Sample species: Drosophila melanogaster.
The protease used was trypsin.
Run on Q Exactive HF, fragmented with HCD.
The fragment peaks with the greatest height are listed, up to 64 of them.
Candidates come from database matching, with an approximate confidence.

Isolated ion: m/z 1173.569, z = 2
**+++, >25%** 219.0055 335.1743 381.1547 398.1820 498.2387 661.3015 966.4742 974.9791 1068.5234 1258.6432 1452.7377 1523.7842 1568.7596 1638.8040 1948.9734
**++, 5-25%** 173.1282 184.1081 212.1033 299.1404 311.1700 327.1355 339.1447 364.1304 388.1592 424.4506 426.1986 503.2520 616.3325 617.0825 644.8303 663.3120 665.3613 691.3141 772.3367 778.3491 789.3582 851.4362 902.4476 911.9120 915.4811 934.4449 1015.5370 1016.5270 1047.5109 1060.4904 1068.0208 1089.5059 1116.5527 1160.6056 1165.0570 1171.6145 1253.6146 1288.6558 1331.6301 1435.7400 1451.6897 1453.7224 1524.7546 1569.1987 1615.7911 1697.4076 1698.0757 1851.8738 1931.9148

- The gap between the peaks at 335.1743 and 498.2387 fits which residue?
  A difference of 163.0644 is observed; it matches tyrosine (Y), residue mass 163.0633.

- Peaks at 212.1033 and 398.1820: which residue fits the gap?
  The step is 186.0787; tryptophan (W) has residue mass 186.0793 and matches it.

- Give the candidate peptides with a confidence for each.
  NPWPNVDAH(cam)SGVLLQYYGMK
P(correct): 90%

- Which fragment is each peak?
  y3 +GMK 335.1743
y4 +Y 498.2387
y5 +Y 661.3015
y6 +Q 789.3582
y7 +L 902.4476
y8 +L 1015.5370
y10 +GV 1171.6145
y11 +S 1258.6432
y12 +H(cam) 1452.7377
y13 +A 1523.7842
y14 +D 1638.8040
y16 +NV 1851.8738
y17 +P 1948.9734
y17^2 974.9791
y18^2 +W 1068.0208
y19^2 +P 1116.5527
b2 +NP 212.1033
b3 +W 398.1820
b12 1331.6301
y6-NH3 772.3367
y17-NH3 1931.9148
y17-NH3^2 966.4742
b3-NH3 381.1547
b6-NH3 691.3141
a2 184.1081
parent-NH3^2 1165.0570
int YY-CO 299.1404
int PNV 311.1700
int YY 327.1355
int PNVD 426.1986
y18^2 13C 1068.5234